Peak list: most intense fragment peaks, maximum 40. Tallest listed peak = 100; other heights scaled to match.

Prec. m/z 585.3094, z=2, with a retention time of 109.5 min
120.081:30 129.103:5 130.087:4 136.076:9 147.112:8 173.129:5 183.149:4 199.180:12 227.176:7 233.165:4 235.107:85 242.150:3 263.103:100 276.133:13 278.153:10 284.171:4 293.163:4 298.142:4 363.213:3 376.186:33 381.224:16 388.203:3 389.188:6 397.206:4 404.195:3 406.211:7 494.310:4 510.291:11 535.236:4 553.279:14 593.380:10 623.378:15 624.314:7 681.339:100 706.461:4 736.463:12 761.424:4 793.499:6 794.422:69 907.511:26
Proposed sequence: DFLLGAFQMK, probability 99%
Elemental formula: C55H84N12O14S
Theoretical neutral mass: 1168.5951 Da
Precursor error: +7.8 ppm
Bonds covered: 8 of 9
Neutral mass: 1168.604 Da
Order not fixed by the main ion series: D1-F2
Ions assigned:
120.081  imm. F
129.103  y1-18
130.087  y1-17
147.112  y1
199.180  LL-28 internal
227.176  LL internal
235.107  a2
242.150  LGA internal
263.103  b2
276.133  FQ internal
278.153  y2
376.186  b3
388.203  y3-18
389.188  y3-17
404.195  GAFQ internal
406.211  y3
553.279  y4
624.314  y5
681.339  y6
794.422  y7
907.511  y8

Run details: The sample derives from Rattus norvegicus. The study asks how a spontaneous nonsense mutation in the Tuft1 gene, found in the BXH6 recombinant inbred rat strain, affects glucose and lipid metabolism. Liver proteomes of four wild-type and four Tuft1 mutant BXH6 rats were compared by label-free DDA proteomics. Sample conditions: strain: BXH6 recombinant inbred; material: liver; genotype: Tuft1 nonsense mutant. Proteolysis: trypsin. Acquisition: HCD on Orbitrap Exploris 480.